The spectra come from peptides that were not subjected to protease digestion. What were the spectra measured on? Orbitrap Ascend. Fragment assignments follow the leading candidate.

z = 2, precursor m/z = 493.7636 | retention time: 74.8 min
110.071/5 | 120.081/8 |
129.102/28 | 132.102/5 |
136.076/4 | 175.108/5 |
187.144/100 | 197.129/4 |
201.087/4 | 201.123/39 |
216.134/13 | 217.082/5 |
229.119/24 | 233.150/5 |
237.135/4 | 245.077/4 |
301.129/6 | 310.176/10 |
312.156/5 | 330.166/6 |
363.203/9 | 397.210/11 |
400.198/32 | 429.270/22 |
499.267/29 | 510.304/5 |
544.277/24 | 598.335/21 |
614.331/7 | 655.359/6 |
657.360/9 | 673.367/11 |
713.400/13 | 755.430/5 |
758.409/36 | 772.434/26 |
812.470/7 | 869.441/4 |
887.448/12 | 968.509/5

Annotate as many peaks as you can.
- 120.081: imm(F)
- 136.076: imm(Y)
- 201.123: a2
- 229.119: b2
- 310.176: y2
- 312.156: b3-H2O
- 330.166: b3
- 363.203: internal-FSK
- 397.210: y3
- 544.277: y4
- 657.360: y5
- 758.409: y6
- 869.441: y7-H2O
- 887.448: y7

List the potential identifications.
VETIFSKY - 99%
Looks chimeric with: TLVYHVVGV, charge 2, m/z 493.79; its peaks: y2 175.108, y5 510.304, b5 614.331, y6 673.367, b6 713.400, y7 772.434, b7 812.470